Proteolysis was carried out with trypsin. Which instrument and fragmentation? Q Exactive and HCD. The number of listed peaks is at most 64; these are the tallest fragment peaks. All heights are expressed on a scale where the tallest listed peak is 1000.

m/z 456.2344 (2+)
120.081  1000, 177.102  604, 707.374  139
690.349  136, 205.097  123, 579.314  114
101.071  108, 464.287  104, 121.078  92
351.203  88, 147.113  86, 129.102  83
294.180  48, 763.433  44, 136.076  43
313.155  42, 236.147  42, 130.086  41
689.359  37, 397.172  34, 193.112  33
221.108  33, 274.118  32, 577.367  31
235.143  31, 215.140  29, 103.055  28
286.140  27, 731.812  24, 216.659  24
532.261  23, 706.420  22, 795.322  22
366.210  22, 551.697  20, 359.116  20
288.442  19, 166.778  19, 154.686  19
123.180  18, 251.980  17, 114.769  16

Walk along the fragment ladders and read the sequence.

Precursor m/z = 456.2344, charge = 2+, neutral mass = 910.454 Da.

The y ions, taken from the C-terminus, build up from water plus a proton (19.018):
y1 147.113: +128.095 = K
y2 294.180: +147.067 = F
y3 351.203: +57.023 = G
y4 464.287: +113.084 = L/I
y5 579.314: +115.027 = D
y6 707.374: +128.060 = Q
From the last y ion to the intact peptide (MH+): 204.09 = a gap that could be F + G

These singly charged ions give only part of the sequence: [204.09 Da]QDLGFK. Leu and Ile weigh the same, so both are written L.

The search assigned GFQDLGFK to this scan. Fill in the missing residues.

GF accounts for the 204.09 gap (calc. 204.090).
Its calculated mass is 910.455 Da, and the precursor gives 910.454.

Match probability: 99%
Fragment matches:
  147.113 y1
  294.180 y2
  351.203 y3
  464.287 y4
  579.314 y5
  707.374 y6
  205.097 b2
  129.102 y1-H2O
  130.086 y1-NH3
  689.359 y6-H2O
  690.349 y6-NH3
  177.102 a2
  286.140 int(DLG)
  101.071 immonium Q
  120.081 immonium F